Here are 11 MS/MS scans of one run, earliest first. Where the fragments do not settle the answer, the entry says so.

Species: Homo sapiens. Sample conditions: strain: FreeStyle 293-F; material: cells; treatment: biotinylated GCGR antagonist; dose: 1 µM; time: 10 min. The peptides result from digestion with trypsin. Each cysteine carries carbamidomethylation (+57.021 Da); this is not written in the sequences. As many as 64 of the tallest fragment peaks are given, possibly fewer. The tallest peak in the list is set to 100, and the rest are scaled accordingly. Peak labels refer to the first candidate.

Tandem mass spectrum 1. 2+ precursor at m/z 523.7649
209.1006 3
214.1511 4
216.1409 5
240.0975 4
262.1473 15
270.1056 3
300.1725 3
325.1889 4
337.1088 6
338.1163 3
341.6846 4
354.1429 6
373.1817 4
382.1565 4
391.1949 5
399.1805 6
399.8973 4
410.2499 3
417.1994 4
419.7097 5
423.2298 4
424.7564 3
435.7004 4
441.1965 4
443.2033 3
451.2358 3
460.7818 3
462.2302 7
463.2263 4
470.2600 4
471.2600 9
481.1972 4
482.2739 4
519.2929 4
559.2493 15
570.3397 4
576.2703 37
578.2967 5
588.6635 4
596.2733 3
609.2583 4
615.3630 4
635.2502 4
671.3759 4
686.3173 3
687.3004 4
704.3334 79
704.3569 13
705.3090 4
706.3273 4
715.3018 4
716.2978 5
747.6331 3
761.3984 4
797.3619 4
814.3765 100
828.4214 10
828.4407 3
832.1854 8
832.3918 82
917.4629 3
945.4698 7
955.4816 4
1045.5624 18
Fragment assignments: [(262.1473, "y2 +SR"), (391.1949, "y3 +E"), (462.2302, "y4 +A"), (576.2703, "y5 +N"), (704.3334, "y6 +Q"), (832.3918, "y7 +Q"), (945.4698, "y8 +L"), (471.2600, "b4"), (373.1817, "y3-H2O"), (559.2493, "y5-NH3"), (686.3173, "y6-H2O"), (687.3004, "y6-NH3"), (814.3765, "y7-H2O"), (325.1889, "b3-H2O")]
Best hit: TLQQNAESR
Reliability: very high
Mods: none; Theoretical neutral mass: 1045.5152 Da; Mass error: +0.0 ppm

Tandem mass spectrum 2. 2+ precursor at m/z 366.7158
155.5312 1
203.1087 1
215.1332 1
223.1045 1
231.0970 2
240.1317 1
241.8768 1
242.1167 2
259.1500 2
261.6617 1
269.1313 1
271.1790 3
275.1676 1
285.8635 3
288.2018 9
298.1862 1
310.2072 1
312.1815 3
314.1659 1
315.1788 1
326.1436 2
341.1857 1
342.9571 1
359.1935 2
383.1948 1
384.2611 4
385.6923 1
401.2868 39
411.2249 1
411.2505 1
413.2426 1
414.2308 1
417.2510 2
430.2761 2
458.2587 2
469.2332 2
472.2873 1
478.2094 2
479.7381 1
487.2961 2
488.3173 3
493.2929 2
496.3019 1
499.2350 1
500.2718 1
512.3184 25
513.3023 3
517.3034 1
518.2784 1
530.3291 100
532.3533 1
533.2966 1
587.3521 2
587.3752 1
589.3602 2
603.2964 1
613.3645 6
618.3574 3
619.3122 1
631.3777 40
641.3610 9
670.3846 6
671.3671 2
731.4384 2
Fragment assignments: [(275.1676, "y2 +QK"), (530.3291, "y5 +VVG"), (631.3777, "y6 +T"), (458.2587, "b5"), (414.2308, "y4-NH3"), (513.3023, "y5-NH3"), (613.3645, "y6-H2O")]
Best hit: TTVVGQK
Reliability: low

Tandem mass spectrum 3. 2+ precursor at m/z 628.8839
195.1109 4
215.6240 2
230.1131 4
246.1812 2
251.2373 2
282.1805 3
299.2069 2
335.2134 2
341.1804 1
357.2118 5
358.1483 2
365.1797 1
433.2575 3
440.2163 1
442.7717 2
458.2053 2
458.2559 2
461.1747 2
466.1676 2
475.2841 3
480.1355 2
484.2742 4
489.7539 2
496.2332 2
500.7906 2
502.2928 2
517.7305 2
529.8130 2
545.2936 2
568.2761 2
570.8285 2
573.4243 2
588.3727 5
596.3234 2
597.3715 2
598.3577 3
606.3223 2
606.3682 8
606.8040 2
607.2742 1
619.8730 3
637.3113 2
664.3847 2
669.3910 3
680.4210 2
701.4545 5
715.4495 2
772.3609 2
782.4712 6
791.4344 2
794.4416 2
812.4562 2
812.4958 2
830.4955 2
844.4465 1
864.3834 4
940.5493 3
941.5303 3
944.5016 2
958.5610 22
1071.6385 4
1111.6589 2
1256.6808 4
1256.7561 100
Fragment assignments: [(475.2841, "y4"), (588.3727, "y5 +L"), (958.5610, "y9"), (299.2069, "b3 +VKA"), (598.3577, "b6 +LEG"), (669.3910, "b7 +A"), (782.4712, "b8 +L"), (458.2559, "y4-NH3"), (940.5493, "y9-H2O"), (941.5303, "y9-NH3"), (570.8285, "y11-NH3 2+"), (282.1805, "b3-NH3"), (619.8730, "prec-H2O 2+"), (1256.7561, "prec")]
Best hit: VKALEGALKEAK
Reliability: high
Mods: none; Theoretical neutral mass: 1255.7500 Da; Mass error: +2.6 ppm

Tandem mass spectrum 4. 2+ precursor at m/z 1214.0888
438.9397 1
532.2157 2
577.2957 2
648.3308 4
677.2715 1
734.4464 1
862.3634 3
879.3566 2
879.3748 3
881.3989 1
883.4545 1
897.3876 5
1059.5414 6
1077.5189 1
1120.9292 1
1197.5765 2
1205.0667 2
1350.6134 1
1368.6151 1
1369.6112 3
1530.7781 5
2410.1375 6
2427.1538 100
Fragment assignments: [(577.2957, "y5"), (648.3308, "y6 +A"), (1059.5414, "y10"), (1530.7781, "y15"), (897.3876, "b8"), (1368.6151, "b13"), (677.2715, "b6-H2O"), (879.3748, "b8-H2O"), (1350.6134, "b13-H2O"), (1205.0667, "prec-H2O 2+"), (2427.1538, "prec")]
Best hit: ESVTDYTTPSSSLPNTVATNNTK
Reliability: low

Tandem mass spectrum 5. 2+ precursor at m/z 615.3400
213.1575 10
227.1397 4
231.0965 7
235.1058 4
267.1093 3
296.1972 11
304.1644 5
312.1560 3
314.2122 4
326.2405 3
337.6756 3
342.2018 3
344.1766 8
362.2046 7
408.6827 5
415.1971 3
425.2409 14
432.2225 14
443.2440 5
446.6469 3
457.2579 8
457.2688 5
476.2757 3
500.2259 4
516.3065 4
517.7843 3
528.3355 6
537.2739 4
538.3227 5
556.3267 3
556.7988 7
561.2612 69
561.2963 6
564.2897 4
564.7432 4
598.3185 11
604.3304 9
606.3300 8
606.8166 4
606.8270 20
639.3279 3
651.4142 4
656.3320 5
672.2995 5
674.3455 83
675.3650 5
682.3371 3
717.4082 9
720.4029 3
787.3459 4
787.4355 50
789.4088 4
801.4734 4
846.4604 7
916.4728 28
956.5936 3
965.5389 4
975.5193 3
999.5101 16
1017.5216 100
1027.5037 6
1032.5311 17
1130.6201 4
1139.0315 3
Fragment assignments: [(304.1644, "y2 +ER"), (432.2225, "y3 +Q"), (561.2612, "y4 +E"), (674.3455, "y5 +L"), (337.6756, "y5 2+"), (787.4355, "y6 +L"), (916.4728, "y7 +E"), (1017.5216, "y8 +T"), (1130.6201, "y9 +L"), (213.1575, "b2 +VL"), (314.2122, "b3 +T"), (443.2440, "b4 +E"), (556.3267, "b5 +L"), (415.1971, "y3-NH3"), (656.3320, "y5-H2O"), (999.5101, "y8-H2O"), (556.7988, "y9-H2O 2+"), (296.1972, "b3-H2O"), (425.2409, "b4-H2O"), (538.3227, "b5-H2O"), (651.4142, "b6-H2O"), (528.3355, "a5"), (606.3300, "prec-H2O 2+"), (606.8270, "prec-NH3 2+"), (231.0965, "int(TE)"), (457.2688, "int(LTEL)")]
Best hit: VLTELLEQER
Reliability: very high
Mods: none; Theoretical neutral mass: 1228.6663 Da; Mass error: -0.7 ppm

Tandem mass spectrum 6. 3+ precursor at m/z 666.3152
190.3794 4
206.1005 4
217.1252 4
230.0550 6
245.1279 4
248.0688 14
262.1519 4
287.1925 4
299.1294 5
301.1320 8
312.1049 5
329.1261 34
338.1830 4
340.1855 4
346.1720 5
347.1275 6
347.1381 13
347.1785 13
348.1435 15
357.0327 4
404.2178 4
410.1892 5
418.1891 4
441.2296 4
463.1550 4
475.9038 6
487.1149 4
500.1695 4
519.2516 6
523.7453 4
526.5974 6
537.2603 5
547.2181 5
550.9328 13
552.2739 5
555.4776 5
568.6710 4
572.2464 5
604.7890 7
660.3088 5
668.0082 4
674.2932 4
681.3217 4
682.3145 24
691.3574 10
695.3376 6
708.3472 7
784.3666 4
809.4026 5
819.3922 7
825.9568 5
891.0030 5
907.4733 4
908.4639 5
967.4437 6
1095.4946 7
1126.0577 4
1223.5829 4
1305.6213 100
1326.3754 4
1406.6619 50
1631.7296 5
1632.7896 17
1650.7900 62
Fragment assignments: [(519.2516, "y4"), (682.3145, "y5 +Y"), (410.1892, "y6 2+ +H"), (604.7890, "y9 2+ +IEF"), (1305.6213, "y10 +P"), (1406.6619, "y11 +T"), (1650.7900, "y13 +PF"), (550.9328, "y13 3+"), (248.0688, "b2 +CS"), (347.1381, "b3 +V"), (1632.7896, "y13-H2O"), (329.1261, "b3-H2O"), (674.2932, "b6-H2O"), (660.3088, "prec-H2O 3+"), (245.1279, "int(PF)"), (301.1320, "int(HY)"), (340.1855, "int(PIE)")]
Best hit: CSVPFTPIEFHYENTR
Reliability: very high
Mods: only the fixed ones; Theoretical neutral mass: 1995.9149 Da; Mass error: +4.4 ppm

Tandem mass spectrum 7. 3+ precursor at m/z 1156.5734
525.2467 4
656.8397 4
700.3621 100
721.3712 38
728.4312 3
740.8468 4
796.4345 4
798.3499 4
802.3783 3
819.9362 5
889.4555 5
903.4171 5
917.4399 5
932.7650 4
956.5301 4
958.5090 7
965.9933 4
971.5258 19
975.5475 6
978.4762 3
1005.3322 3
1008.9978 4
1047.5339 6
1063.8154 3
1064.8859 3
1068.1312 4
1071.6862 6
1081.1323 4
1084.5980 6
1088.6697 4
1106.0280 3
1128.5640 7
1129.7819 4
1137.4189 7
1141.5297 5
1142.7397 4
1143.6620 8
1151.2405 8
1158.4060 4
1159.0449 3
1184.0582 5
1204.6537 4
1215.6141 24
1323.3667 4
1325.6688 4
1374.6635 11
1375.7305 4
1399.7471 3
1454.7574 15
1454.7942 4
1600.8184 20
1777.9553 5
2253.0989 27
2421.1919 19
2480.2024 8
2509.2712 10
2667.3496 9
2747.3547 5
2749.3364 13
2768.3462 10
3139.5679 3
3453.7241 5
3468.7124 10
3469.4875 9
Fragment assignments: [(700.3621, "y6"), (971.5258, "y9 +GLT"), (1084.5980, "y10 +L"), (1454.7574, "y14"), (917.4399, "y17 2+ +TM(ox)M"), (2253.0989, "y22"), (2421.1919, "y24 +PA"), (1325.6688, "y27 2+ +AGT"), (2747.3547, "y28 +P"), (525.2467, "b6"), (721.3712, "b8 +PV"), (889.4555, "b10 +PA"), (1047.5339, "b12 +GT"), (1215.6141, "b14 +PA"), (2667.3496, "b29"), (2768.3462, "b30 +T")]
Best hit: GAMPPAPVPAGTPAPPGPATM(ox)MPDGTLGLTPPTTER
Reliability: low
Competing matches: GAMPPAPVPAGTPAPPGPATMM(ox)PDGTLGLTPPTTER, very low
These differ only in where the modification sits.

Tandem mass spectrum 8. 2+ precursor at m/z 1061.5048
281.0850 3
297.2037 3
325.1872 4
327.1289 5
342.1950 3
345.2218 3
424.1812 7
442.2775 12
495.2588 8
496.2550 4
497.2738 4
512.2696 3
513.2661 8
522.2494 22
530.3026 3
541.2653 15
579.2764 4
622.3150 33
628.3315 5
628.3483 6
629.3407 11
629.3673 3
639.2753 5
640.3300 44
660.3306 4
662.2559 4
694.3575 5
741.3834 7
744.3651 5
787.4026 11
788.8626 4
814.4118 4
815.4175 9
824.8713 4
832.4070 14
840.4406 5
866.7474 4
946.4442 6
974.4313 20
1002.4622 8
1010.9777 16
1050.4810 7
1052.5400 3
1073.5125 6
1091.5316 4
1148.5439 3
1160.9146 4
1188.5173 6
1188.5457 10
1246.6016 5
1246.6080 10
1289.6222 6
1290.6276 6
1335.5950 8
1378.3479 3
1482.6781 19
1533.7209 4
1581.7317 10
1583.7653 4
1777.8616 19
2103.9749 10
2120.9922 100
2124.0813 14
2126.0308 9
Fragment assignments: [(345.2218, "y3 +LGR"), (442.2775, "y4 +P"), (628.3483, "y6 +GE"), (814.4118, "y8 +AD"), (974.4313, "y9 +C"), (1073.5125, "y10 +V"), (1188.5173, "y11 +D"), (1335.5950, "y12 +F"), (1482.6781, "y13 +F"), (1581.7317, "y14 +V"), (1777.8616, "y16 +PV"), (946.4442, "y17 2+ +N"), (541.2653, "b5"), (640.3300, "b6 +V"), (787.4026, "b7 +F"), (1148.5439, "b10 +FDV"), (832.4070, "y15-NH3 2+"), (327.1289, "b3-H2O"), (424.1812, "b4-H2O"), (622.3150, "b6-H2O"), (513.2661, "a5")]
Best hit: ETNPVVFFDVCADGEPLGR
Reliability: very high
Mods: only the fixed ones; Theoretical neutral mass: 2120.9837 Da; Mass error: +5.3 ppm

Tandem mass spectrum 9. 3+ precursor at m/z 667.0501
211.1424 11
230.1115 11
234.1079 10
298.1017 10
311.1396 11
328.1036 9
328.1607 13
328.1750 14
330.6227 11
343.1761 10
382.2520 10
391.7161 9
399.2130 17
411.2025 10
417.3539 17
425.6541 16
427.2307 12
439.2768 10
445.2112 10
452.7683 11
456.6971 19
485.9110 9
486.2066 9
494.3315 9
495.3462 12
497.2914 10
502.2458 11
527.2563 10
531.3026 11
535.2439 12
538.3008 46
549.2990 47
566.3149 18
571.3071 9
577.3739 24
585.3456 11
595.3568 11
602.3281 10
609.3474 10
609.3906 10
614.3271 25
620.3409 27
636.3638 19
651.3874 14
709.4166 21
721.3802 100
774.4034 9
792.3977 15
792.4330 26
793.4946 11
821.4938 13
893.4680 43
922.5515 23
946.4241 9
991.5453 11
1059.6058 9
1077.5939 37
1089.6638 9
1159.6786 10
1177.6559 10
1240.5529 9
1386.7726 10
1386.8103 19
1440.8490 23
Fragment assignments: [(549.2990, "y5"), (620.3409, "y6 +A"), (721.3802, "y7 +T"), (792.4330, "y8 +A"), (893.4680, "y9 +T"), (1077.5939, "y11 +AL"), (1386.8103, "y14 +PIV"), (922.5515, "b9"), (602.3281, "y6-H2O"), (774.4034, "y8-H2O"), (1059.6058, "y11-H2O"), (636.3638, "y13-H2O 2+")]
Best hit: TALPMVPIVALTATASSSIR
Reliability: high
Mods: none; Theoretical neutral mass: 1998.1183 Da; Mass error: +5.1 ppm

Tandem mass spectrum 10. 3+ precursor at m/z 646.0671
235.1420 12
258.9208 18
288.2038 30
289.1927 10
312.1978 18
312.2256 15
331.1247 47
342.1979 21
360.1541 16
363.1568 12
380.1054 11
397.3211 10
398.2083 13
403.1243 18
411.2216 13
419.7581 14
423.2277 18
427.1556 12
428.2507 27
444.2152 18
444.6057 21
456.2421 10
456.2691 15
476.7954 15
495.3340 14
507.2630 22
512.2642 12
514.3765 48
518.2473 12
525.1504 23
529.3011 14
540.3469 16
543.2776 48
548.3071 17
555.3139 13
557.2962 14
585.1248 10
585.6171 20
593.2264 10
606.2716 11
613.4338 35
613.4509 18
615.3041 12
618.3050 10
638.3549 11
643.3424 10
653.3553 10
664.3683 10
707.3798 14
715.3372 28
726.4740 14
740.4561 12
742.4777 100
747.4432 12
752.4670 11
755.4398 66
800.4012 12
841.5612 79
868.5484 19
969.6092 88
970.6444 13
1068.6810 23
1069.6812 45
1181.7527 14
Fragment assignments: [(288.2038, "y2 +LR"), (514.3765, "y4 +LL"), (613.4338, "y5 +V"), (742.4777, "y6 +E"), (841.5612, "y7 +V"), (969.6092, "y8 +Q"), (1068.6810, "y9 +V"), (1181.7527, "y10 +L"), (312.2256, "b3 +VVI"), (755.4398, "b7"), (476.7954, "y8-NH3 2+"), (747.4432, "y13-H2O 2+"), (331.1247, "int(SQD)")]
Best hit: VVIISQDLVQVEVLLLR
Reliability: very high
Mods: none; Theoretical neutral mass: 1935.1768 Da; Mass error: +1.4 ppm

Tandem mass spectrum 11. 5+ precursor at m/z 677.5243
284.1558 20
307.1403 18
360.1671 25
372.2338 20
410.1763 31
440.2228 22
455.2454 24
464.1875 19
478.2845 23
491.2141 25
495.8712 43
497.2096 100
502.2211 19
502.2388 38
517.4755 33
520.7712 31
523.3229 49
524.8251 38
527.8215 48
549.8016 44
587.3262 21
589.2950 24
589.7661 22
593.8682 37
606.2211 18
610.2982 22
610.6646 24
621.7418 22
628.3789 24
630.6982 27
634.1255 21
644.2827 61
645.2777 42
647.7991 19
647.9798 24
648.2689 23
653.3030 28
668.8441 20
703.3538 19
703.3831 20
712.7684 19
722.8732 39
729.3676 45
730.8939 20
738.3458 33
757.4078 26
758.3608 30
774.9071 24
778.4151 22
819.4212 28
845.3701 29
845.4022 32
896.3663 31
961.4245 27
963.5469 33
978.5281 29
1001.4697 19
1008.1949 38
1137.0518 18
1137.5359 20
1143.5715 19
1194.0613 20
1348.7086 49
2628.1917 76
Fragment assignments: [(307.1403, "y2 +CK"), (896.3663, "y7"), (647.7991, "y10 2+ +VIW"), (1137.0518, "y18 2+"), (758.3608, "y18 3+"), (497.2096, "b5"), (644.2827, "b6 +F"), (589.7661, "y9-NH3 2+")]
Best hit: HGSTNFIPEQFLDDFIDLVIWGHEHECK
Reliability: low